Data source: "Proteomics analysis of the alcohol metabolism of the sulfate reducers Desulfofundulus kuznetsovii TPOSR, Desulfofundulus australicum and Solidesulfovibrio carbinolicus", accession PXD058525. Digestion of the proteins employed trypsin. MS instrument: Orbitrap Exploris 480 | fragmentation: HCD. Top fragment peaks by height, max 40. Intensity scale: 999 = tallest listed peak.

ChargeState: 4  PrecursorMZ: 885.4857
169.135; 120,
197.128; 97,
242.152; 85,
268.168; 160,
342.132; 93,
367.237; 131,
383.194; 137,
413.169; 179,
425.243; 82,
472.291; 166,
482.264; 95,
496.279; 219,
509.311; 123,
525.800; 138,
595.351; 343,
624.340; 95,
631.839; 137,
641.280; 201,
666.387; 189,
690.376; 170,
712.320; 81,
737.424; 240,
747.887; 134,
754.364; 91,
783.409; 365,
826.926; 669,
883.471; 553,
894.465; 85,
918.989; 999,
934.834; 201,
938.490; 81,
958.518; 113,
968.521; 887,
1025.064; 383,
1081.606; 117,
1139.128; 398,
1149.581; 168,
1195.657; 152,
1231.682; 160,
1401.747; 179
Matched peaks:
472.291: y4
525.800: y9++
690.376: y12++
747.887: y13++
783.409: y14++
826.926: y15++
883.471: y16++
918.989: y17++
968.521: y18++
1025.064: y19++
1081.606: y20++
1139.128: y21++
1195.657: y22++
1401.747: y26++
934.834: y26+++
958.518: y27+++
425.243: b4
496.279: b5
595.351: b6
666.387: b7
737.424: b8
1149.581: b12
169.135: internal PV-CO
197.128: internal PV
242.152: internal AVA
268.168: internal PVA
342.132: internal PDE
367.237: internal PVAV
383.194: internal DPVA
413.169: internal APDE
509.311: internal PVAVAA
641.280: internal PDEAID
ID: IDPVAVAAPDEAIDLLVALSADTLDIHRGDLSPR
Reliability: fairly high
Also possible: nothing close
Formula: C155H256N42O52
Mass error: +12.9 ppm
Bonds covered: 18 of 33
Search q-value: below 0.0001
Protein: 2-oxoacid:acceptor oxidoreductase subunit alpha (C3Y92_08000, A0A4P6HKM0)
Neutral mass: 3537.914 Da